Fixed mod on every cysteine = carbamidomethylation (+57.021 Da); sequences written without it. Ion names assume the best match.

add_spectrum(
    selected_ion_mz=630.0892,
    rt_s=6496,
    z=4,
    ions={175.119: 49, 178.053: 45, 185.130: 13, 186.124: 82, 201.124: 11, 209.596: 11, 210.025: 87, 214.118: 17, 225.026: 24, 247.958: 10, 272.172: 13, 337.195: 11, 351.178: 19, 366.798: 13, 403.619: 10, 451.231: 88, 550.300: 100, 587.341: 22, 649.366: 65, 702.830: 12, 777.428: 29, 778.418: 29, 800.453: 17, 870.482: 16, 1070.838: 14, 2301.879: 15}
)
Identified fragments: y3 (451.231), a2 (186.124), y5 (649.366), y1 (175.119), y6 (778.418), b3 (351.178), b2 (214.118), b7 (800.453), b15 2+ (870.482)
Sequence: NVHKAHLPTRPLPDYEVVFER
Estimated probability: 90%
Precursor error: -0.4 ppm
Intensity explained: 47%
From protein: Enoyl-CoA hydratase/isomerase domain-containing protein (LtaPh_3633800, A0A640KUU3)

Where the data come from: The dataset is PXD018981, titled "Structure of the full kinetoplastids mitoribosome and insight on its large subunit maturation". Organisms in this study: Leishmania tarentolae and Trypanosoma cruzi cruzi. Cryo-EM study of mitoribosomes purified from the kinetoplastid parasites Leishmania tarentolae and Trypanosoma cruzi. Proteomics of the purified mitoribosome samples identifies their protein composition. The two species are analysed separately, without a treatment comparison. Proteins were digested with trypsin. The instrument was Q Exactive.